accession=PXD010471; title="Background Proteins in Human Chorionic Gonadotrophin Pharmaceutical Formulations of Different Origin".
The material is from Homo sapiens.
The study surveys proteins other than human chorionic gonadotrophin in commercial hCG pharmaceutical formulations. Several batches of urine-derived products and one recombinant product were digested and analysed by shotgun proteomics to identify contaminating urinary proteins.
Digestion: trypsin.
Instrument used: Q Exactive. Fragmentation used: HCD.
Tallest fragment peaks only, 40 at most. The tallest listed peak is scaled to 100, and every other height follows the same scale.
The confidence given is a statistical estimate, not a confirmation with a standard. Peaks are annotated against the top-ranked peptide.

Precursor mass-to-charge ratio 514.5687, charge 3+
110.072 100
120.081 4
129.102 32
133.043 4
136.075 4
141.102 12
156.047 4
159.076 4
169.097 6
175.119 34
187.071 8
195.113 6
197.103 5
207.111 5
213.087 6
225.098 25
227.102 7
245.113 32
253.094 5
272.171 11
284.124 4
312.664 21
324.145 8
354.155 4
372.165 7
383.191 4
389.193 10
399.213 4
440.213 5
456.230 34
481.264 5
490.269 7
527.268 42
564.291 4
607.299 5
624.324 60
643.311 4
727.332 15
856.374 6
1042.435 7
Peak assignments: 175.12: y1 +R, 399.21: y3 +SH, 456.23: y4 +G, 527.27: y5 +A, 624.32: y6 +P, 312.66: y6++, 727.33: y7 +C, 856.37: y8 +E, 1042.44: y10 +GE, 225.10: b2 +HS, 372.17: b3 +F, 607.30: y6-NH3, 354.16: b3-H2O, 197.10: a2, 141.10: internal PA-CO, 159.08: internal GE-CO, 169.10: internal PA, 187.07: internal GE, 110.07: Imm-H, 120.08: Imm-F
Top candidate: HSFKGEECPAGSHR [secure]
Calculated mass: 1540.6841 Da; Precursor mass error: +0.1 ppm; Explained intensity: 71%; Bonds covered: 10 of 13; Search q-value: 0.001; Protein: Tumor necrosis factor receptor superfamily member 10C (TNFRSF10C, O14798); Protein positions: 46-59; Species: Homo sapiens; Measured neutral mass: 1540.684 Da